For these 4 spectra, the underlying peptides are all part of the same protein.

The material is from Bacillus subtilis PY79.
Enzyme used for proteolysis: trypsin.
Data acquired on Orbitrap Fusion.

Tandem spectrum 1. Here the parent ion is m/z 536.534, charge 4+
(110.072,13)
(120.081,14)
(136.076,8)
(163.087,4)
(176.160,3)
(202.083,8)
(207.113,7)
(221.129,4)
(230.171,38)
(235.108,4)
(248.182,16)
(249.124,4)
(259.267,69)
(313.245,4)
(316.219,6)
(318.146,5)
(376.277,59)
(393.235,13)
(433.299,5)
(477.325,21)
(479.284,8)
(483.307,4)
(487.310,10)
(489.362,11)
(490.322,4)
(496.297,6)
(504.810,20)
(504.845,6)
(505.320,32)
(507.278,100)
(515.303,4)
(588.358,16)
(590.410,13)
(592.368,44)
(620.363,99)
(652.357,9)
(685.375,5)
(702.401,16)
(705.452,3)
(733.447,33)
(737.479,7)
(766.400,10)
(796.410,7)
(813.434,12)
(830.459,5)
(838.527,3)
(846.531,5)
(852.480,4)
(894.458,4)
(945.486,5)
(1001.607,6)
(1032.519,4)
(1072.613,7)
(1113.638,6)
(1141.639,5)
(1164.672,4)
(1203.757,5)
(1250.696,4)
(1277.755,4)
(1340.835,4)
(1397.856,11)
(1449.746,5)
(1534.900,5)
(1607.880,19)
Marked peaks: b2 at 507.278, b3 at 620.363, y1 at 376.277, a3 at 592.368, tag ion at 230.171, b4 at 733.447, y2 at 505.320, y4-CH4SO at 702.401, y3-CH4SO at 588.358, b1 at 393.235, y4 at 766.400, y2-H2O at 487.310, y3 at 652.357, a2 at 479.284, Imm-Y at 136.076, internal SN at 202.083, y5-CH4SO at 830.459, y6-CH4SO at 945.486, b5 at 846.531, y7-CH4SO at 1032.519, y5 at 894.458, a4 at 705.452
Call: (tmt)-YNIILSNSDQNM(ox)EK(tmt), probability 99%

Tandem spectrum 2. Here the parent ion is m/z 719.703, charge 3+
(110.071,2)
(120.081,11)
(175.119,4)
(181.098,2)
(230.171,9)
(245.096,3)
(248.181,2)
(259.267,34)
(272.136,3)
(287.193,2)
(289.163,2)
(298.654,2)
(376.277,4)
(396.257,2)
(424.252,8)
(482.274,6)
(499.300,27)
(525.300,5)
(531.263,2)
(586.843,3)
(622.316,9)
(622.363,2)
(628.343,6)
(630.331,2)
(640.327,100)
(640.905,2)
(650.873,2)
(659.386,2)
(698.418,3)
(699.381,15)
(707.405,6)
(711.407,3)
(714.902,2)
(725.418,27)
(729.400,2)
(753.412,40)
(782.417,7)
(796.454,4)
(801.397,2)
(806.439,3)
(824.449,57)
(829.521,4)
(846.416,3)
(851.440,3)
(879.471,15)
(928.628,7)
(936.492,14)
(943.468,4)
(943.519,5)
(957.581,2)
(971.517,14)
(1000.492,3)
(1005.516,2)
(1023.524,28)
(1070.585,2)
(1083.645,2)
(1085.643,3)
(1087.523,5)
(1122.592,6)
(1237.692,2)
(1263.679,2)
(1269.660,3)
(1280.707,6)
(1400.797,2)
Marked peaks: b4 at 640.327, b6 at 824.449, b5 at 753.412, y10-CH4SO at 1023.524, y4 at 499.300, a5 at 725.418, y8-CH4SO at 879.471, y6 at 699.381, y9-CH4SO at 936.492, b7 at 971.517, Imm-F at 120.081, tag ion at 230.171, b4-H2O at 622.316, b2 at 424.252, y7-CH4SO at 782.417, y4-NH3 at 482.274, y5 at 628.343, y11-CH4SO at 1122.592, a7 at 943.519, y10 at 1087.523, b3 at 525.300, a6 at 796.454, y1 at 175.119, y8 at 943.468, b6-H2O at 806.439, y12-CH4SO at 1269.660, y7 at 846.416, y2-NH3 at 272.136, y9 at 1000.492, internal PM(ox) at 245.096, b8 at 1070.585, a2 at 396.257, Imm-H at 110.071, b1 at 287.193, y2 at 289.163
Call: (tmt)-GHTDIAFVSGPM(ox)AEPINR, probability 99%

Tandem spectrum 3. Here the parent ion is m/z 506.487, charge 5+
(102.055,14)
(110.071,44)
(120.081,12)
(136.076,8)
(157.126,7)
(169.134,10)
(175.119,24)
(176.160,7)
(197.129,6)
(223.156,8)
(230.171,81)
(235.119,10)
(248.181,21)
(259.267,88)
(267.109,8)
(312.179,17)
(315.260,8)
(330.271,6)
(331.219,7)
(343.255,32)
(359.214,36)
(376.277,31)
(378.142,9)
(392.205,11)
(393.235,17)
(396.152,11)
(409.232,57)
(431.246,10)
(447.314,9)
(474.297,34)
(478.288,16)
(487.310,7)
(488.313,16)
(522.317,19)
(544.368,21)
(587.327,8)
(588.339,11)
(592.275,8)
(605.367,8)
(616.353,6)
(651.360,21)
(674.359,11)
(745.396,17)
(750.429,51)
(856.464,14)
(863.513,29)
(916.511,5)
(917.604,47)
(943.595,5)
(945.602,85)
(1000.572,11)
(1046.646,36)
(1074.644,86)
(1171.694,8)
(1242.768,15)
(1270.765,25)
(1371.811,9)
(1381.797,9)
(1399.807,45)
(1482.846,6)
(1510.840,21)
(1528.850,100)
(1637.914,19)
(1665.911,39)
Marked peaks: b9 at 1528.850, b5 at 1074.644, b4 at 945.602, tag ion at 230.171, y3 at 409.232, y6 at 750.429, a4 at 917.604, b8 at 1399.807, Imm-H at 110.071, b10 at 1665.911, a5 at 1046.646, b2 at 474.297, b1 at 343.255, y7 at 863.513, b7 at 1270.765, y1 at 175.119, y5 at 651.360, b9-H2O at 1510.840, a10 at 1637.914, y4 at 522.317, y2 at 312.179, a7 at 1242.768, Imm-E at 102.055, internal EEH at 396.152, y8 at 1000.572, y3-NH3 at 392.205, b3 at 588.339, internal PH at 235.119, internal PV-CO at 169.134, internal EEH-H2O at 378.142, b8-H2O at 1381.797, a8 at 1371.811, b6 at 1171.694, internal PVEEH at 592.275, a1 at 315.260, internal EH at 267.109, internal K(tmt)E at 487.310, internal PV at 197.129
Call: (tmt)-LMNK(tmt)EPVEEHIVELPHR, probability 99%

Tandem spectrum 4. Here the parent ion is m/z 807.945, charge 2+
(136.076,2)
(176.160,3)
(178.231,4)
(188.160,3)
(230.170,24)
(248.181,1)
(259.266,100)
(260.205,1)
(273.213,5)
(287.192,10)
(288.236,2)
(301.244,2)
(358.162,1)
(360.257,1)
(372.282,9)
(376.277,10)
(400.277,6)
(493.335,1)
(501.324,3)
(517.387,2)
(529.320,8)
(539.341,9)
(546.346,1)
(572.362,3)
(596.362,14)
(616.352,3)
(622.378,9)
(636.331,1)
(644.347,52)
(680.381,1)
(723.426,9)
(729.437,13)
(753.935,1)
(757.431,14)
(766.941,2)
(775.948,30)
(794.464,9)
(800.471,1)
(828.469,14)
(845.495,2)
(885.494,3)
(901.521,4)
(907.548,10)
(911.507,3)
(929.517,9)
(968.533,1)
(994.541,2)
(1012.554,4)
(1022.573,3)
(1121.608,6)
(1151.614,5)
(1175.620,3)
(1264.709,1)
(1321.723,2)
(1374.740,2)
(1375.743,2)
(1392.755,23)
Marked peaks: b4 at 644.347, precursor-CH4SO²⁺ at 775.948, tag ion at 230.170, b5 at 757.431, b6 at 828.469, a5 at 729.437, y1 at 376.277, b1 at 287.192, y6-CH4SO at 907.548, y5-CH4SO at 794.464, b7 at 929.517, y2 at 539.341, y4-CH4SO at 723.426, a2 at 372.282, y3-CH4SO at 622.378, b3 at 529.320, b2 at 400.277, y8-CH4SO at 1151.614, b8-CH4SO at 1012.554, a7 at 901.521, y7-CH4SO at 1022.573, a3 at 501.324, b7-H2O at 911.507, a4 at 616.352, b9-CH4SO at 1175.620, Imm-Y at 136.076, a6 at 800.471, y9-CH4SO at 1264.709, internal IED at 358.162
Call: (tmt)-GIEDIATM(ox)YK(tmt), probability 99%

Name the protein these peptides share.
Catabolite control protein A (ccpA, P25144).

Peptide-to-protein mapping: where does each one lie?
GIEDIATMYK (82-91), YNIILSNSDQNMEK (92-105), GHTDIAFVSGPMAEPINR (177-194), LMNKEPVEEHIVELPHR (309-325).

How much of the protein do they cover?
18% coverage, from 59 of 334 residues.